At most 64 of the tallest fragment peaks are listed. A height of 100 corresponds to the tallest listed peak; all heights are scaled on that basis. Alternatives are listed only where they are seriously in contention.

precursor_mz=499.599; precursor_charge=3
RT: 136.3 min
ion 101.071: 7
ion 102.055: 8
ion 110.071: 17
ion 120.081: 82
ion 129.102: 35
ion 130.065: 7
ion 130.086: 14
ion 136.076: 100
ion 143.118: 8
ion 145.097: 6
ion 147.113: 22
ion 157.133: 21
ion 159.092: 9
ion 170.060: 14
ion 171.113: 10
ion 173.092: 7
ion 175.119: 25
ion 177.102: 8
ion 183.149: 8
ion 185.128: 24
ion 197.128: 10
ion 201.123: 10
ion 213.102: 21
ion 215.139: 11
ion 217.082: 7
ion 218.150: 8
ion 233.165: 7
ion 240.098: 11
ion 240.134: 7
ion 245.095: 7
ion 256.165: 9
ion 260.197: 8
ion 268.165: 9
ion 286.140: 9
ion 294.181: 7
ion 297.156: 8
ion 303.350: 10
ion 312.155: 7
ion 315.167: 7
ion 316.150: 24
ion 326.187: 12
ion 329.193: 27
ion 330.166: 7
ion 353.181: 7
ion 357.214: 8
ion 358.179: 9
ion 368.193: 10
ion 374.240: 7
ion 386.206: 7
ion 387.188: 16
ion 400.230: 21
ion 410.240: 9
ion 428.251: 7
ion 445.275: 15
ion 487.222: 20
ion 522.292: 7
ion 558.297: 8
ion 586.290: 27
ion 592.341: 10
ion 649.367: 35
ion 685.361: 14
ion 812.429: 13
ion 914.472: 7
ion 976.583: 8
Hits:
1. M[Oxidation]PLEVVYGFANLK (prob. 0.50)
2. M[Oxidation]PIEVVYGFANLK (prob. 0.50)
I/L variants: identical fragment masses.
Annotated peaks (top candidate):
* 147.113 = y1
* 260.197 = y2
* 374.240 = y3
* 445.275 = y4
* 592.341 = y5
* 649.367 = y6
* 812.429 = y7
* 245.095 = b2
* 358.179 = b3
* 487.222 = b4
* 586.290 = b5
* 685.361 = b6
* 129.102 = y1-H2O
* 130.086 = y1-NH3
* 357.214 = y3-NH3
* 428.251 = y4-NH3
* 294.181 = b3-CH4SO
* 522.292 = b5-CH4SO
* 558.297 = a5
* 102.055 = imm(E)
* 120.081 = imm(F)
* 136.076 = imm(Y)

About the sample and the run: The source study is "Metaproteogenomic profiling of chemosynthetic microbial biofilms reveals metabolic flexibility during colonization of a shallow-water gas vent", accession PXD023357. Digest: trypsin.